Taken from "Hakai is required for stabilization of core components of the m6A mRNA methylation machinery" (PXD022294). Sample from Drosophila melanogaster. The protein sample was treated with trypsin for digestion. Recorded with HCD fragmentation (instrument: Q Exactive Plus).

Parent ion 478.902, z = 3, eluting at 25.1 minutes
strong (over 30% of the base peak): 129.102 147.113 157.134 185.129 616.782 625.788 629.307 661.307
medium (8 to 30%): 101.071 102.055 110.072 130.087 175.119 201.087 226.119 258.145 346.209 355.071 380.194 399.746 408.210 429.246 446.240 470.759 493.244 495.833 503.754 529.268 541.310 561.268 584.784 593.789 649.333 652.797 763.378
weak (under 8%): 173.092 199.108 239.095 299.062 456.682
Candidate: LAEDDKNGVM(+15.99)AQK
Confidence: near certain, 99%
Alternative assignments: none
Formula: C58H99N17O23S
Calculated monoisotopic mass: 1433.6820 Da
Intensity explained: 81%
Source protein: Probable ubiquitin carboxyl-terminal hydrolase FAF (faf, P55824)
Stretches of unproven order: G8-V9, A11-Q12
Fragment assignments: 101.071 [imm. Q], 102.055 [imm. E], 129.102 [y1-H2O], 130.087 [y1-NH3], 147.113 [y1], 157.134 [a2], 173.092 [internal AE-CO], 185.129 [b2], 201.087 [internal AE], 258.145 [y2-NH3], 346.209 [y3], 429.246 [y4-CH4SO], 446.240 [y8²⁺], 493.244 [y4], 503.754 [y9²⁺], 529.268 [y10-CH4SO²⁺], 561.268 [y10²⁺], 593.789 [y11-CH4SO²⁺], 616.782 [y11-H2O²⁺], 625.788 [y11²⁺], 629.307 [y12-CH4SO²⁺], 649.333 [y6], 652.797 [y12-NH3²⁺], 661.307 [y12²⁺], 763.378 [y7]